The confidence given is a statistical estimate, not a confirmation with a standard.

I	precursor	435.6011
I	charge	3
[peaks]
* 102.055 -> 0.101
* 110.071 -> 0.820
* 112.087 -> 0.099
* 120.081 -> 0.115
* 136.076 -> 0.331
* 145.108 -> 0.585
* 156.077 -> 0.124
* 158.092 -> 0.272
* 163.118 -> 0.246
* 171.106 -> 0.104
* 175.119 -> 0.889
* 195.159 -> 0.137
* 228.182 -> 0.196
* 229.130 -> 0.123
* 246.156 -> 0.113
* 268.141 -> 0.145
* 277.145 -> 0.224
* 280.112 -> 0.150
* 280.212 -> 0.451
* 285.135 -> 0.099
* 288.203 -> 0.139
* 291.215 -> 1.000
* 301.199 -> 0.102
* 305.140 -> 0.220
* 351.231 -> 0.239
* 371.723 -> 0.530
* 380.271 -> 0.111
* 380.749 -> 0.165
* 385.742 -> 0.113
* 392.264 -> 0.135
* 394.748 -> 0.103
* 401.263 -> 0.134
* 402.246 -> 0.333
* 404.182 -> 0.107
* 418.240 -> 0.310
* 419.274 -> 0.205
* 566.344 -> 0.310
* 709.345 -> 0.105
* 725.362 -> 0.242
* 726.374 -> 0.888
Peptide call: [iTRAQ4plex]-K[iTRAQ4plex]GLNSVATAR
Confidence: 0.99
Close rivals: none close
Monoisotopic mass: 1303.7816 Da
Precursor error: -0.1 ppm
Intensity explained: 26%
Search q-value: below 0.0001
Observed mass: 1303.781 Da
Order not fixed by the main ion series: K1-N4, A7-T8
Identified fragments:
y1: 175.119
y2: 246.156
y4: 418.240
b4 2+: 351.231
b5 2+: 394.748
y1-NH3: 158.092
y2-NH3: 229.130
b5-H2O 2+: 385.742
immonium R-NH3: 112.087
whole tag: 145.108

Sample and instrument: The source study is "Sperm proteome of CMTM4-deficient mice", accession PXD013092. The analysed material came from Mus musculus. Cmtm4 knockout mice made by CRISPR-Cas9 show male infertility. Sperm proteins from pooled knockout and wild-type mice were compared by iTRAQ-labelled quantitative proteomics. Experimental condition: material: sperm; itraq mix: Cmtm4 knockout and wild type. The digesting enzyme was trypsin. Mass spectrometer: Q Exactive.